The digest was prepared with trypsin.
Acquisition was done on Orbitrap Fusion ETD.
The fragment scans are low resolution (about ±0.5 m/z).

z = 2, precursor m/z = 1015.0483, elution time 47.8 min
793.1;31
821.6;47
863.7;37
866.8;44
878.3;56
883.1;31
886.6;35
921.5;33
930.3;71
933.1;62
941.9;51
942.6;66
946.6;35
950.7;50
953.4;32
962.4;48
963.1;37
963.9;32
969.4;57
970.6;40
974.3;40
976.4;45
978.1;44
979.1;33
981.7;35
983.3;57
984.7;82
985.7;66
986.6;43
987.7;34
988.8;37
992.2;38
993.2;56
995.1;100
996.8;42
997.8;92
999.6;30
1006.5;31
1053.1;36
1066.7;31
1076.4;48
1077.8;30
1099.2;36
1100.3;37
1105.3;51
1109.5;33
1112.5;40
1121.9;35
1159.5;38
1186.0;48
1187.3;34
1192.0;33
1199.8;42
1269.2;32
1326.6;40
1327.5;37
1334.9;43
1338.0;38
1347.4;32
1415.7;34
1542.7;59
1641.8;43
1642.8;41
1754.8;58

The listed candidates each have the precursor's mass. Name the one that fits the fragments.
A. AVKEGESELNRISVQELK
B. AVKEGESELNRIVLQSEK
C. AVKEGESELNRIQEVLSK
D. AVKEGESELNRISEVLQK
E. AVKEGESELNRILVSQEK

D, namely AVKEGESELNRISEVLQK. Matched ions (b and y): 6 for A, 6 for B, 6 for C, 11 for D and 6 for E.

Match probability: 99%
Ion assignments:
1199.8,y10
1326.6,b12
1327.5,b12 iso1
1415.7,y12
1542.7,b14
1641.8,b15
1642.8,b15 iso1
1754.8,b16